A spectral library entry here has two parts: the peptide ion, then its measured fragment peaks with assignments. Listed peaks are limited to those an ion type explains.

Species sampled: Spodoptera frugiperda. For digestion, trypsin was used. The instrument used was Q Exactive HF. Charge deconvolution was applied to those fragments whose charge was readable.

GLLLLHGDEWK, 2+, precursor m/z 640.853
{102.055, 14} = immonium E
{110.072, 29} = immonium H
{129.102, 38} = y1-H2O+
{130.086, 31} = y1-NH3+
{143.118, 52} = a2+
{147.113, 31} = y1+
{159.092, 46} = immonium W
{171.113, 47} = b2+
{195.088, 8} = int. HG
{199.181, 24} = int. LL-CO
{217.082, 33} = int. DE-CO
{227.176, 19} = int. LL
{245.077, 32} = int. DE
{251.150, 10} = int. LH
{284.197, 100} = b3+
{302.098, 6} = int. GDE
{310.115, 14} = int. HGD
{333.192, 33} = y2+
{364.234, 6} = int. LLH
{369.286, 14} = a4+
{397.281, 18} = b4+
{439.157, 21} = int. HGDE
{444.224, 13} = y3-H2O+
{462.235, 10} = y3+
{577.262, 7} = y4+
{634.283, 57} = y5+
{647.423, 6} = b6+
{753.330, 12} = y6-H2O+
{771.342, 66} = y6+
{819.473, 7} = b8+
{884.426, 45} = y7+
{948.513, 12} = b9+
{997.510, 25} = y8+
{1110.593, 10} = y9+
Confidence: near certain